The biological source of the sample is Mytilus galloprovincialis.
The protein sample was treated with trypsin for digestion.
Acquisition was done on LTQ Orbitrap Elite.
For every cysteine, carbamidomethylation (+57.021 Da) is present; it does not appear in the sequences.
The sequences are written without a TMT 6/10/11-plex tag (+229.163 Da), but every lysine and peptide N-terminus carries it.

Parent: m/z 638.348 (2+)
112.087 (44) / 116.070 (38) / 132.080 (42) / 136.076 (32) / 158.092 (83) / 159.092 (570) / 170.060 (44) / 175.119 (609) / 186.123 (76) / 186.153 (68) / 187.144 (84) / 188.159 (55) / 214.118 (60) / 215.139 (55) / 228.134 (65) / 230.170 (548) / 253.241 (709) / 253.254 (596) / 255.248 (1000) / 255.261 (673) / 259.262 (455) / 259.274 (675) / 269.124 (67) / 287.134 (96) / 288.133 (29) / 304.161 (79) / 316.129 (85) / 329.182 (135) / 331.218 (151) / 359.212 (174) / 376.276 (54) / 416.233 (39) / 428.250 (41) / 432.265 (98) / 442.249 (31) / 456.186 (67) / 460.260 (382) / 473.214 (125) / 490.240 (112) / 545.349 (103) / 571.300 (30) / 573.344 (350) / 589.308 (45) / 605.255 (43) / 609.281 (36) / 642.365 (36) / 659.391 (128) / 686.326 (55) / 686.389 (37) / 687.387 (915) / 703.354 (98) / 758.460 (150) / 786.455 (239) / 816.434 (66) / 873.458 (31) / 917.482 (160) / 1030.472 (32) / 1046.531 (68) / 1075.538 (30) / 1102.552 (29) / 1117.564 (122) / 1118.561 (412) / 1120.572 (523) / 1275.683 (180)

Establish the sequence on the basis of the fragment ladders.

The precursor at m/z 638.348 with charge 2+ has a neutral mass of 1274.681 Da.

y ions read from the C-terminal end; the starting point is water plus a proton (19.018):
y1 175.119: +156.101 = R
y2 304.161: +129.042 = E
y3 490.240: +186.079 = W
y4 589.308: +99.068 = V
y5 703.354: +114.046 = N
y6 816.434: +113.080 = L/I
y7 917.482: +101.048 = T
From the last y ion to the intact peptide (MH+): 358.21 = E with the terminal +229.16

b ladder, read from the N-terminal end, beginning with a proton (1.007):
b1 359.212: +358.205 = E with the terminal +229.16
b2 460.260: +101.048 = T
b3 573.344: +113.084 = L/I
b4 687.387: +114.043 = N
b5 786.455: +99.068 = V
Delta mass, final b ion to full peptide (MH+ minus water): 471.22 = a stretch of undetermined residues

It matches ETINVWER, which is 1274.682 Da by calculation. Caveat: nothing in these steps tells L from I.

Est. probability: 99%
Marked peaks:
immonium R-NH3	112.087
y1-NH3	158.092
immonium W	159.092
y1	175.119
cleaved tag	230.170
y2-NH3	287.134
y2	304.161
int(TIN)	329.182
a1	331.218
b1	359.212
int(TINV)	428.250
a2	432.265
b2-H2O	442.249
b2	460.260
y3-NH3	473.214
y3	490.240
a3	545.349
y4-H2O	571.300
b3	573.344
y4	589.308
a4	659.391
y5-NH3	686.326
b4	687.387
y5	703.354
a5	758.460
b5	786.455
y6	816.434
y7	917.482
precursor	1275.683